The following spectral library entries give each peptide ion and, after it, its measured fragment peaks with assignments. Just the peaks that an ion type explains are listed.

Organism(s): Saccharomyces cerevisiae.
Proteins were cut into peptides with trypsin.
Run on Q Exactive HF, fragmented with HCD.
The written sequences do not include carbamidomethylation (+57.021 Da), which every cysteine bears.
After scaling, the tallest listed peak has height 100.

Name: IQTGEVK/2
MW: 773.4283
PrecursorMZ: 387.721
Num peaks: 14
129.103 100 y1-H2O
130.087 30 y1-NH3
147.113 56 y1
225.123 14 b2-NH3
242.150 19 b2
246.181 51 y2
288.119 37 internal-TGE
357.213 8 y3-H2O
416.178 7 internal-QTGE
432.247 20 y4
533.294 89 y5
643.342 21 y6-H2O
644.325 65 y6-NH3
661.353 38 y6
Confidence: confident

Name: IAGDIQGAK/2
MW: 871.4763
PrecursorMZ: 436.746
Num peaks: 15
129.102 95 y1-H2O
130.087 30 y1-NH3
147.113 38 y1
157.134 54 a2
185.129 22 b2
201.123 8 y2-NH3
244.093 9 internal-AGD
275.171 24 y3
385.218 8 y4-H2O
386.201 14 y4-NH3
403.230 20 y4
516.316 28 y5
631.337 10 y6
688.363 98 y7
759.400 100 y8
Confidence: confident